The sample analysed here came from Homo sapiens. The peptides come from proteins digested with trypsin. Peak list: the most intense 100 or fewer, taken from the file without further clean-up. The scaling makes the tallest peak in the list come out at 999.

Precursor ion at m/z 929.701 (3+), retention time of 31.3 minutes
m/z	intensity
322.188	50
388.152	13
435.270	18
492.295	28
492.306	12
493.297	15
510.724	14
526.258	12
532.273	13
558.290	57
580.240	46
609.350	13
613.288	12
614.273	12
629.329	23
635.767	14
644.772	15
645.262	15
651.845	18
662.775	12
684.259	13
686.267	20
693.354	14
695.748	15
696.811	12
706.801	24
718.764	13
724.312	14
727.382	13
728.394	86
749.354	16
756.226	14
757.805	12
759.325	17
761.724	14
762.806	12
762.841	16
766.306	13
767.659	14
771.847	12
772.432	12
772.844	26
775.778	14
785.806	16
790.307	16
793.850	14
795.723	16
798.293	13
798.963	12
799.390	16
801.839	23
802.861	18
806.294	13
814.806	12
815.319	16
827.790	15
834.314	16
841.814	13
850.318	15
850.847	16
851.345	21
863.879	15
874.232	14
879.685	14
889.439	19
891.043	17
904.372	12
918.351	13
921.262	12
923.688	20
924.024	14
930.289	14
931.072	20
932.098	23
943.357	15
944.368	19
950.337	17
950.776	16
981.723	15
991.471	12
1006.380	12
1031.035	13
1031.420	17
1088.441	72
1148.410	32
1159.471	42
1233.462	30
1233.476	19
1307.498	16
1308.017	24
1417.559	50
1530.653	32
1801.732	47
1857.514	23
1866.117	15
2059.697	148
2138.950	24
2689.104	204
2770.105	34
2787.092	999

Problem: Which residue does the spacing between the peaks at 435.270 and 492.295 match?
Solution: The gap equals 57.025 and corresponds to glycine (G), which has a residue mass of 57.021.

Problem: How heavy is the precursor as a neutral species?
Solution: From (m/z − 1.00728) × 3 we get 2786.081 Da.

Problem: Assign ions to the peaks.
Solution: y2 +FR at 322.19; y3 +I at 435.27; y4 +G at 492.30; y9 at 1031.42; y10 +G at 1088.44; y11 +A at 1159.47; y11^2+ at 580.24; y12^2+ +E at 644.77; y13 +E at 1417.56; y17^2+ at 950.34; y18 +C(cam) at 2059.70; b5 at 558.29; b6 +A at 629.33; b7 +V at 728.39; b14^2+ at 814.81; b15^2+ +A at 850.32; b17^2+ +GE at 943.36; b21^2+ at 1148.41; b23^2+ +GI at 1233.46; y12-H2O^2+ at 635.77; y14-H2O^2+ at 757.81; b14-H3PO4 at 1530.65; b14-NH3^2+ at 806.29; b15-NH3^2+ at 841.81; b19-H3PO4^2+ at 1006.38; precursor-H2O^3+ at 923.69; precursor at 2787.09; y4 isotope at 493.30; precursor-H2O^3+ isotope at 924.02

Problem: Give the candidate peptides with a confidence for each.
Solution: KQETAAVC(cam)GET(ph)DEEAGES(ph)GGEGIFR
Confidence: near certain, 99%

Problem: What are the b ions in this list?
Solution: b5, b6, b7, b14, b15, b17, b21 and b23.

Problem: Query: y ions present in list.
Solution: y2, y3, y4, y9, y10, y11, y12, y13, y17 and y18.

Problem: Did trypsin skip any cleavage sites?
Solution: 1 in total, after K1.